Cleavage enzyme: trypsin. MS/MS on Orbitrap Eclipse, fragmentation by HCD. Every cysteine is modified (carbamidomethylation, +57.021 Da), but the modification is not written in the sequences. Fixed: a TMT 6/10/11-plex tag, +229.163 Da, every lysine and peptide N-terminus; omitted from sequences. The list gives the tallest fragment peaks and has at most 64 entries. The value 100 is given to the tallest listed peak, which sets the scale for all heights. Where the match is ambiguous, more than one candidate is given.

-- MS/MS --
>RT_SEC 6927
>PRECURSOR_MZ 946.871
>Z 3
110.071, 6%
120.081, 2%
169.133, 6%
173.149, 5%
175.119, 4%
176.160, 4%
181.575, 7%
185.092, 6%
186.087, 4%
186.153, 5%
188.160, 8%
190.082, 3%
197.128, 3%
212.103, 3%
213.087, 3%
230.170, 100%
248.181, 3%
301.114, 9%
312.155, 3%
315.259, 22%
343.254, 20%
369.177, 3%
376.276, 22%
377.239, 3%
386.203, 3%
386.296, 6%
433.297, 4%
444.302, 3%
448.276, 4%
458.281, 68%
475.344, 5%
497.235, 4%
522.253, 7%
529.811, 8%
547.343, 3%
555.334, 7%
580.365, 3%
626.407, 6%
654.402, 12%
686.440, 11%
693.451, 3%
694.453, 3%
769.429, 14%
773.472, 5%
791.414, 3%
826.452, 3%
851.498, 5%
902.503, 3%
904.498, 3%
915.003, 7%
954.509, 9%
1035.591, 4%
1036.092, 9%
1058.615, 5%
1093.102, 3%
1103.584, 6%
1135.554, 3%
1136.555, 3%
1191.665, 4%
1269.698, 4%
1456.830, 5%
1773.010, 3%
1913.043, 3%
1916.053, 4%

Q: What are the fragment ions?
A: y1 +K (376.276); y2 +V (475.344); y4 +PN (686.440); y5 +S (773.472); y7 +RE (1058.615); y7^2 (529.811); y11 (1456.830); y17^2 (1035.591); y18^2 +N[+0.9840] (1093.102); b1 +I (343.254); b2 +D (458.281); b3 +P (555.334); b4 +V (654.402); b5 +N[+0.9840] (769.429); b6 +G (826.452); b7 +Q (954.509); b10 +ITT (1269.698); a1 (315.259); a4 (626.407); internal PV-28 (169.133); internal SP (185.092); internal GQ (186.087); internal PV (197.128); internal PN (212.103); internal DP (213.087); internal N[+0.9840]GQ (301.114); internal DPV (312.155); internal PVN[+0.9840]G (369.177); internal PVN[+0.9840]GQ (497.235); cleaved tag (230.170); y17^2 M+1 (1036.092)

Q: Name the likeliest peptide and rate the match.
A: IDPVN[+0.9840]GQITTIAVLDRESPNVK [99%]

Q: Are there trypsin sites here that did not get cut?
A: The number of missed sites is 1: after R16.

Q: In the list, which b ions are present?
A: b1, b2, b3, b4, b5, b6, b7 and b10.

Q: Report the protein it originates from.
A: Cadherin-2 (Cdh2, P15116), residues 546 to 567.

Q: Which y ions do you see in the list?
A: y1, y2, y4, y5, y7, y11, y17 and y18.